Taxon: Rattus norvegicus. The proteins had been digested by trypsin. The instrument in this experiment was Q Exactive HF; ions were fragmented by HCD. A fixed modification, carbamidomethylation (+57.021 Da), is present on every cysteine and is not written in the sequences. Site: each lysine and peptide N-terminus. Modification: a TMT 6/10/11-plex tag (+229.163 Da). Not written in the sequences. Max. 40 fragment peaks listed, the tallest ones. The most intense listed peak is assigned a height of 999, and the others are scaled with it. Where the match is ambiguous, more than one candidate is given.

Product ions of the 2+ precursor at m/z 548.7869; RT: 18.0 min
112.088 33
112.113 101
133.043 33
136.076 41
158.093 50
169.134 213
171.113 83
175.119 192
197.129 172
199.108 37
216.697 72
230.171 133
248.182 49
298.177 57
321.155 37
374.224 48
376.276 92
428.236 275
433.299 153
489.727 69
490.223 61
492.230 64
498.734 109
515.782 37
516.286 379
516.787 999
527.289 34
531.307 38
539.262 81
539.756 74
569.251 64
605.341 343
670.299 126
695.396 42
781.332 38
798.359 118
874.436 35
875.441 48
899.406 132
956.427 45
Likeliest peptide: M(ox)DPVAYR
Assignment confidence: 90%
Alternatives: none
Formula: C45[13C]4H78N11[15N]O14S
Monoisotopic mass: 1095.5586 Da
Precursor mass error: +0.6 ppm
Explained intensity: 46%
Bond coverage: 2 of 6
Precursor neutral mass: 1095.559 Da
Annotated peaks:
- imm(R-NH3), 112.088
- imm(Y), 136.076
- y(1)-NH3, 158.093
- y(1), 175.119
- whole tag, 230.171
- y(2)-NH3, 321.155
- b(2)-CH4SO, 428.236
- b(2), 492.230
- precursor-CH4SO^2, 516.787
- y(5), 605.341
- b(5)-CH4SO, 695.396